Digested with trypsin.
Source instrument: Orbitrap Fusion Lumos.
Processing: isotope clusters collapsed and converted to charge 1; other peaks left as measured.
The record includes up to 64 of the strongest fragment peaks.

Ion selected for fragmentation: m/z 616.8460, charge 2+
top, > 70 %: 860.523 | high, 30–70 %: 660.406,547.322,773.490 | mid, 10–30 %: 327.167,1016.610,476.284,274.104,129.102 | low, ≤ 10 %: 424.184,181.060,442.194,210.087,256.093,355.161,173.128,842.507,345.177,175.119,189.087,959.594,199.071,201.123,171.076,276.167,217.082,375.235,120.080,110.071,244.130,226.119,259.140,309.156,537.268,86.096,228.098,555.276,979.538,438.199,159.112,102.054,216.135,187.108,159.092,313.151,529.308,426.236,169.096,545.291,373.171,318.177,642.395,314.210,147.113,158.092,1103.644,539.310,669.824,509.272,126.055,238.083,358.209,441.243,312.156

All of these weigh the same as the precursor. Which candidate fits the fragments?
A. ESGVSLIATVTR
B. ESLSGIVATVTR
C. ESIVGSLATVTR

The peptide is ESGVSLIATVTR (A).

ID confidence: 99%
Interpreted peaks:
* 86.096 = imm L/I
* 102.054 = a1+
* 158.092 = y1-NH3+
* 159.112 = int. VS-CO
* 169.096 = int. VS-H2O
* 173.128 = int. SL-CO
* 175.119 = y1+
* 187.108 = int. VS
* 189.087 = a2+
* 199.071 = b2-H2O+
* 201.123 = int. SL
* 217.082 = b2+
* 226.119 = int. SGV-H2O
* 244.130 = int. SGV
* 256.093 = b3-H2O+
* 259.140 = y2-NH3+
* 274.104 = b3+
* 276.167 = y2+
* 314.210 = int. SLI
* 345.177 = a4+
* 355.161 = b4-H2O+
* 358.209 = y3-NH3+
* 373.171 = b4+
* 375.235 = y3+
* 442.194 = b5-H2O+
* 476.284 = y4+
* 529.308 = y5-H2O+
* 547.322 = y5+
* 555.276 = b6-H2O+
* 642.395 = y6-H2O+
* 660.406 = y6+
* 773.490 = y7+
* 842.507 = y8-H2O+
* 860.523 = y8+
* 959.594 = y9+
* 1016.610 = y10+
* 1103.644 = y11+